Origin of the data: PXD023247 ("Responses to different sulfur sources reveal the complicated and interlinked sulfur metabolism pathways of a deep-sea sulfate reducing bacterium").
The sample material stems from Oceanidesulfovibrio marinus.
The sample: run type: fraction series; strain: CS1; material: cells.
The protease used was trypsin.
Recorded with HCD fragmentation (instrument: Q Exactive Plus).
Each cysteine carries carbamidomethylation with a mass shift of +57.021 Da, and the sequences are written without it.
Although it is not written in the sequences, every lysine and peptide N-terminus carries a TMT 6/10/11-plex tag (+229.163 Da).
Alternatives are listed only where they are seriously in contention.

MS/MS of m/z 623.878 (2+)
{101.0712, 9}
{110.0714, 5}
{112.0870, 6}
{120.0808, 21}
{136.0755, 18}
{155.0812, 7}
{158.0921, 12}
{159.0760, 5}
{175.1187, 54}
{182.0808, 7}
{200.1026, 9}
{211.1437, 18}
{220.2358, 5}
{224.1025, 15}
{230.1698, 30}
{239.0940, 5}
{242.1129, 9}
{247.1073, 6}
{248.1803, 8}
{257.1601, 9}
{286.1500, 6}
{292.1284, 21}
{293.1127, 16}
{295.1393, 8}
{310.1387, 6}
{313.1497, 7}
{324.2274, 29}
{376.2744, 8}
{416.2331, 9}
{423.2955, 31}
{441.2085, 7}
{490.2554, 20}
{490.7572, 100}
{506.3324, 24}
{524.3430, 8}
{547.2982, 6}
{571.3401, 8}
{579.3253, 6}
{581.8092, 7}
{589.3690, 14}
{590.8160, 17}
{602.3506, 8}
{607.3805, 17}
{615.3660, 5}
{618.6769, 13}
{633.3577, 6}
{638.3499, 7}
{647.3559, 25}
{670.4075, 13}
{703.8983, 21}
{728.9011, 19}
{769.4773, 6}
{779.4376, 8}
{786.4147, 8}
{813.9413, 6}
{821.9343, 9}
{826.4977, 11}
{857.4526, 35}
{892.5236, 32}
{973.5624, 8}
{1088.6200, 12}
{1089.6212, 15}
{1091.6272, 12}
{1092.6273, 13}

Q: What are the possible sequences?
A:
* GGLNVVGFVR, probability 99%

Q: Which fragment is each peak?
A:
y1 +R 175.1187
b4 571.3401
b5 +V 670.4075
b6 +V 769.4773
b7 +G 826.4977
b8 +F 973.5624
y1-NH3 158.0921
y2-NH3 257.1601
precursor-NH3++ 615.3660
R-NH3 immonium 112.0870
F immonium 120.0808
cleaved tag 230.1698